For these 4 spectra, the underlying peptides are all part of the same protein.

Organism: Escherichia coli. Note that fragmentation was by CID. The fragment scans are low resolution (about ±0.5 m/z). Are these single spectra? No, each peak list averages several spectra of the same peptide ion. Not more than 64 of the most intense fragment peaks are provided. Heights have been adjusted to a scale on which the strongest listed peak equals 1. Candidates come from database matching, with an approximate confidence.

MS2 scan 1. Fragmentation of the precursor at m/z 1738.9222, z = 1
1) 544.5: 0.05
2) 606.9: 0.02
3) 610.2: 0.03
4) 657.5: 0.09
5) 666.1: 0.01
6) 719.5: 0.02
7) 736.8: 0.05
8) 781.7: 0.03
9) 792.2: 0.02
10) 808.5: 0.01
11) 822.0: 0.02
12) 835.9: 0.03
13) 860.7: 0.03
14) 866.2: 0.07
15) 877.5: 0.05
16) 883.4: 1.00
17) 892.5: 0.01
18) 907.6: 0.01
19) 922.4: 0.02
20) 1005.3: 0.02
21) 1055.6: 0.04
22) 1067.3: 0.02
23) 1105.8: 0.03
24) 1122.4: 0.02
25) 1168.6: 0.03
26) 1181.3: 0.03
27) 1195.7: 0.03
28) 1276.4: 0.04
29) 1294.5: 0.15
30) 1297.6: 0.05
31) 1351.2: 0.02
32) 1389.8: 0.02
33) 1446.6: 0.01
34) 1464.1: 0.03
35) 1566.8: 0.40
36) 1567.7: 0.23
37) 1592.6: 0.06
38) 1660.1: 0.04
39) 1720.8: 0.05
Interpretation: GDLGVEIGDPELVGIQK
Conf.: firm, 99%
Close rivals: none found
Identified fragments:
mz,ion
657.5,y6
883.4,y8
1055.6,y10
1168.6,y11
1297.6,y12
1566.8,y15
1294.5,b13
1567.7,y15 M+1

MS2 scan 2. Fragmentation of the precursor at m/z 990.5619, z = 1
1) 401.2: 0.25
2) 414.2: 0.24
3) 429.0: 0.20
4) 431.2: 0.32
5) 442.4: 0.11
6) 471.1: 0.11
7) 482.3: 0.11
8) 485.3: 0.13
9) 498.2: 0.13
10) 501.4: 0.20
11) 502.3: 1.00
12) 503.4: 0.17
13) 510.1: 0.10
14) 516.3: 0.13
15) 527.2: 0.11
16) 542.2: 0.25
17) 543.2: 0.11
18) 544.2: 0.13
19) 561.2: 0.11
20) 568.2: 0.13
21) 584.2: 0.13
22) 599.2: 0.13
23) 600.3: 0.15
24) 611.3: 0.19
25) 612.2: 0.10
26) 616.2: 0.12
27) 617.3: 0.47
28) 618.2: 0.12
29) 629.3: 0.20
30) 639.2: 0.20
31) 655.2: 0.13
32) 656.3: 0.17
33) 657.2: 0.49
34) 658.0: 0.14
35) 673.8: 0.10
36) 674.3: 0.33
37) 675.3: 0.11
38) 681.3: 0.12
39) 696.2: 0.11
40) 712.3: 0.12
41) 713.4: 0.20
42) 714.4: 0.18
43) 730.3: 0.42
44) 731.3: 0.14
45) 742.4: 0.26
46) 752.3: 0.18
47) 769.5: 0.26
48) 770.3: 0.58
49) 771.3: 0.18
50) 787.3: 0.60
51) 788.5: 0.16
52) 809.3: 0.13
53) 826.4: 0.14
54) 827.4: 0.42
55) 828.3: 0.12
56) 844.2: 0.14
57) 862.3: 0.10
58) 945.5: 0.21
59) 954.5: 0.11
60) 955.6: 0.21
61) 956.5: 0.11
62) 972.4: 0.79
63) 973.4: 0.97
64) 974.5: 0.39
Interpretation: FLLDANLGK
Conf.: firm, 99%
Close rivals: none found
Identified fragments:
mz,ion
431.2,y4
502.3,y5
617.3,y6
730.3,y7
674.3,b6
787.3,b7
542.2,b5-18
656.3,b6-18
826.4,b8-18
827.4,b8-17
503.4,y5 M+1
543.2,b5-18 M+1
618.2,y6 M+1
675.3,b6 M+1
731.3,y7 M+1
828.3,b8-17 M+1

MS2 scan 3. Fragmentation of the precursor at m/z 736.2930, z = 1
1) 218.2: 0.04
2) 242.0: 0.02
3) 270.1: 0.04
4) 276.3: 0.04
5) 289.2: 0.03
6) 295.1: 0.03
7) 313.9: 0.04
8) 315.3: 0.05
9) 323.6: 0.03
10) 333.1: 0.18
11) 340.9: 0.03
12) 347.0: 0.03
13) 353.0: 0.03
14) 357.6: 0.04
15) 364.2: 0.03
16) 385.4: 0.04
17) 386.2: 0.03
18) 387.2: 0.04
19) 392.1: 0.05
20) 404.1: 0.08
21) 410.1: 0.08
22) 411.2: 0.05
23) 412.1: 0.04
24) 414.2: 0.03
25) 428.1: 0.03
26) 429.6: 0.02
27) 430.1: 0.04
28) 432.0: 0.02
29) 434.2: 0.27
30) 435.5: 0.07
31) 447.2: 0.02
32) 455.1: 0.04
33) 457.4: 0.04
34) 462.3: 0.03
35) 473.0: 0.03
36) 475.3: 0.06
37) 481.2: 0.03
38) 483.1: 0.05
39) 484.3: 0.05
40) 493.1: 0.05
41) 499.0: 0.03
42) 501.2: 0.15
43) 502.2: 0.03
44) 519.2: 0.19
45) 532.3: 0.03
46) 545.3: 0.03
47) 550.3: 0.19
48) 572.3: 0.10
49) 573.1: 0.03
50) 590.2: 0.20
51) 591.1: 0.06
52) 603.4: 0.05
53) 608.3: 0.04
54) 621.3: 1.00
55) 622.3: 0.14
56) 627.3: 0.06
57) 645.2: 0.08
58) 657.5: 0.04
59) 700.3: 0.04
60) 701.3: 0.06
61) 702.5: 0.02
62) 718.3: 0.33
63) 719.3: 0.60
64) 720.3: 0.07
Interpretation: DAGC(+57.02)DAK
Conf.: firm, 99%
Close rivals: none found
Identified fragments:
mz,ion
333.1,y3
550.3,y5
621.3,y6
404.1,b4
519.2,b5
590.2,b6
501.2,b5-18
572.3,b6-18
718.3,precursor-18
719.3,precursor-17
502.2,b5-18 M+1
591.1,b6 M+1
622.3,y6 M+1

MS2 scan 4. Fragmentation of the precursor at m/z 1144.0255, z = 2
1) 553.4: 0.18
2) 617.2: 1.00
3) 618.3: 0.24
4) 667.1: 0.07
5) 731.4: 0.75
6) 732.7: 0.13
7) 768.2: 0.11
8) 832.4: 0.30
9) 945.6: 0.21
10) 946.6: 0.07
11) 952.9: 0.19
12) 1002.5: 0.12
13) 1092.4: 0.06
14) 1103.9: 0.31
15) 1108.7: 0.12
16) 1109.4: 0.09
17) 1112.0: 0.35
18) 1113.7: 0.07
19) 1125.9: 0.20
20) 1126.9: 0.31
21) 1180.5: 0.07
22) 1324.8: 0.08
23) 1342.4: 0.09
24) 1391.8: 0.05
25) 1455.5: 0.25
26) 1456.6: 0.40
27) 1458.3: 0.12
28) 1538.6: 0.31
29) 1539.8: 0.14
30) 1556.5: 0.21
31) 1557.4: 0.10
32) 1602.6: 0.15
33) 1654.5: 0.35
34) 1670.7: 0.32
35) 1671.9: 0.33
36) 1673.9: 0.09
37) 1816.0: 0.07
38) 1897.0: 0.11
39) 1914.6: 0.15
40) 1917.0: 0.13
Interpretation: AVITATQM(+15.99)M(+15.99)ESM(+15.99)ITNPM(+15.99)PTR
Conf.: firm, 99%
Close rivals: none found
Identified fragments:
mz,ion
617.2,y5
731.4,y6
945.6,y8
1092.4,y9
1602.6,y13
1002.5,y17(2+)
1342.4,b12
1556.5,b14
1670.7,b15
1914.6,b17
667.1,b7-18
1538.6,b14-18
832.4,b8 or y7
1108.7,y19(2+) or b10
1455.5,y12 or b13
618.3,y5 M+1
946.6,y8 M+1
1557.4,b14 M+1

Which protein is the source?
Pyruvate kinase II (pykA, P21599).

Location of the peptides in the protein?
FLLDANLGK (94-102), DAGCDAK (213-219), GDLGVEIGDPELVGIQK (251-267), AVITATQMMESMITNPMPTR (279-298).

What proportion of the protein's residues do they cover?
Residues covered: 53; residues in the protein: 480; coverage: 11%.